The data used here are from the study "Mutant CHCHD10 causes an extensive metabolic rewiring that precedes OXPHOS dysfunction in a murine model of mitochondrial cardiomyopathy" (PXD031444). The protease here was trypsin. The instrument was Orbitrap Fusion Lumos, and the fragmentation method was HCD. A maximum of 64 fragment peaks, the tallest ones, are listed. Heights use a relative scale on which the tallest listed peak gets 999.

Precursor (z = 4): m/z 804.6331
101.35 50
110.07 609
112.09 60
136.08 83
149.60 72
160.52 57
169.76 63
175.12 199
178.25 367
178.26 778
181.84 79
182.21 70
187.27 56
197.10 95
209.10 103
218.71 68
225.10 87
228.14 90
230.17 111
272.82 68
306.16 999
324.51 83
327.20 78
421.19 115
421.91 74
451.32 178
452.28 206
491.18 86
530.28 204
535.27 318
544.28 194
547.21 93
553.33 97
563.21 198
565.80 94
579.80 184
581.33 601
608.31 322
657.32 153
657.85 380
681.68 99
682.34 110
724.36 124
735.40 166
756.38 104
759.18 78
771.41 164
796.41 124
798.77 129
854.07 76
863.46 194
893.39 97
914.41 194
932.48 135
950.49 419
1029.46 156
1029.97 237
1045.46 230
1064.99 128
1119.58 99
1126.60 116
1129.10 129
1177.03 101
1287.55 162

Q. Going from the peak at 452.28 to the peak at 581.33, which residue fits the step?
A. gap=129.05; residue=glutamate (E); residue mass=129.04

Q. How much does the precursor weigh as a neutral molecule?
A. A neutral mass of 3214.503 Da follows from (m/z − 1.00728) × 4.

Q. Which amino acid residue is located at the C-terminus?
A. Arginine [R].

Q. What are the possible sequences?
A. [TMTpro]-FEPGQSHAGVVQYSHNQMQEHVDMR
Match confidence: 99%

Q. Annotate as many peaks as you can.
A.
175.12: y1
306.16: y2
421.19: y3
657.32: y5
914.41: y7
1045.46: y8
1287.55: y10
1029.46: y17^2+
1064.99: y18^2+
1177.03: y20^2+
452.28: b1
581.33: b2
735.40: b4
863.46: b5
950.49: b6
544.28: b7^2+
579.80: b8^2+
608.31: b9^2+
657.85: b10^2+
771.41: b12^2+
681.68: b16^3+
724.36: b17^3+
932.48: b6-18
535.27: b7-18^2+
553.33: a2
197.10: int(SH-28)
209.10: int(HA)
225.10: int(SH)
228.14: int(VQ)
327.20: int(VVQ)
110.07: imm. H
112.09: imm. R-17
136.08: imm. Y
1029.97: y17^2+ iso1

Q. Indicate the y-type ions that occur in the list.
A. y1, y2, y3, y5, y7, y8, y10, y17, y18 and y20.

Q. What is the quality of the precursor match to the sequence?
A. A theoretical m/z of 804.6322 puts the error at +1.1 ppm.

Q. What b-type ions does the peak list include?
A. b1, b2, b4, b5, b6, b7, b8, b9, b10, b12, b16 and b17.